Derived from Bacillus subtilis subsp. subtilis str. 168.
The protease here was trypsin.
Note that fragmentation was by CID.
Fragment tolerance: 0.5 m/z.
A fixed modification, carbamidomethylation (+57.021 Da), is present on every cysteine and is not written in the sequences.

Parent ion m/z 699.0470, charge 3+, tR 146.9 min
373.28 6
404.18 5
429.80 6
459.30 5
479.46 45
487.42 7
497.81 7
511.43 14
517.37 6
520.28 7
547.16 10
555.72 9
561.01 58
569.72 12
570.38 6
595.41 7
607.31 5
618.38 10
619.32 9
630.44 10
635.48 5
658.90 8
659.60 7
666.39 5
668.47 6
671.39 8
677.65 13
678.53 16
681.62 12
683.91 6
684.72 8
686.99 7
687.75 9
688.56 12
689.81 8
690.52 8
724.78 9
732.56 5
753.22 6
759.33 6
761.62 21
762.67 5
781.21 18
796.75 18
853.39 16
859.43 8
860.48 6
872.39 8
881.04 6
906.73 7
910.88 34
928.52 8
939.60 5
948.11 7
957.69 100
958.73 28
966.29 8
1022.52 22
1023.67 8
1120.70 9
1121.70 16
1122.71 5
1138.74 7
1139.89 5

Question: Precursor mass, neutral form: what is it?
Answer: 2094.119 Da, from (m/z − 1.00728) × 3.

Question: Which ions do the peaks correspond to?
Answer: 957.69 = y9 | 561.01 = b9-H2O^2+ | 479.46 = y9^2+ | 910.88 = y16^2+ | 958.73 = y9 isotope | 1022.52 = b8-NH3 | 761.62 = y7 | 781.21 = b13-H2O^2+ | 796.75 = y14^2+ | 853.39 = y15^2+ | 688.56 = y12^2+ | 569.72 = b9^2+ | 630.44 = y6 | 618.38 = b10^2+ | 1120.70 = b9-H2O | 1023.67 = b8-NH3 isotope | 658.90 = b11-H2O^2+ | 1138.74 = b9 | 517.37 = y5 | 373.28 = b3-H2O | 753.22 = y13^2+ | 762.67 = y7 isotope | 1139.89 = b9 isotope

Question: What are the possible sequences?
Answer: QFDISERYVPVMLISIGK
Posterior probability: 0.99

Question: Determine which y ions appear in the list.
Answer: y5, y6, y7, y9, y12, y13, y14, y15 and y16.

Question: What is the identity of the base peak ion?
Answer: m/z 957.69 is due to y9, that is, the last 9 residues (PVMLISIGK), charge 1+.

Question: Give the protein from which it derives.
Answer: Putative NAD(P)H nitroreductase YodC (yodC, P81102), residues 165 to 182.

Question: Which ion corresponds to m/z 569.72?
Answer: What appears at m/z 569.72 is b9^2+, namely the first 9 residues (QFDISERYV), charge 2+.